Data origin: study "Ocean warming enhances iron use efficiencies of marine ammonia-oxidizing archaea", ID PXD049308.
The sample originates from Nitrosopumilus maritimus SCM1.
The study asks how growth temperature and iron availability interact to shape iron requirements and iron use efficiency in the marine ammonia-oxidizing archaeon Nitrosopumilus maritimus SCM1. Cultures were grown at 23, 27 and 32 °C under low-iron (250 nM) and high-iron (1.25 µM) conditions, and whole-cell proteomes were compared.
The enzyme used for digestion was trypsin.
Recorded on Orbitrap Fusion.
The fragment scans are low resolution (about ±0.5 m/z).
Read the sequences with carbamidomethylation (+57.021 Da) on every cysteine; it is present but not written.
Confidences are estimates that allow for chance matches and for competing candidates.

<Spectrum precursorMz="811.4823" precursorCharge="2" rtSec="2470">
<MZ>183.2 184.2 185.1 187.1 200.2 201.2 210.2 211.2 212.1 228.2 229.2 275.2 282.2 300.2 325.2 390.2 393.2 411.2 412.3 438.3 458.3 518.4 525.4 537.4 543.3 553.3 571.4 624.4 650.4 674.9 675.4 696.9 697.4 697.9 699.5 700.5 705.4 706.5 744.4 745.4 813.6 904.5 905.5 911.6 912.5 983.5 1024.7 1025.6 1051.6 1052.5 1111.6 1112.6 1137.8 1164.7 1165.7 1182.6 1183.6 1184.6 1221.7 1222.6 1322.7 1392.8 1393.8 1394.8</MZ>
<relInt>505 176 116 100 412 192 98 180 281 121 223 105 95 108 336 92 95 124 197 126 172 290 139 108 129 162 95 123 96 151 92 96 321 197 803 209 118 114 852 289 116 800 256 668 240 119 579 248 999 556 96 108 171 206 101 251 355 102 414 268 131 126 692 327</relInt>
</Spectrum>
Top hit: SVSPNLIVIPLVDQK (confidence 0.90)
Mods: none; Calculated mass: 1620.9451 Da; Error: +3.1 ppm; Share of listed intensity explained: 21%; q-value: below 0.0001; Precursor neutral mass: 1620.950 Da; Residues the ladder does not order: S1-V2, P4-N5, V8-I9, P10-V12, Q14-K15
Labelled peaks:
187.1 b2
275.2 y2
390.2 y3
674.9 y12²⁺
699.5 y6
700.5 y6 iso1
911.6 y8
912.5 y8 iso1
1024.7 y9
1025.6 y9 iso1
1137.8 y10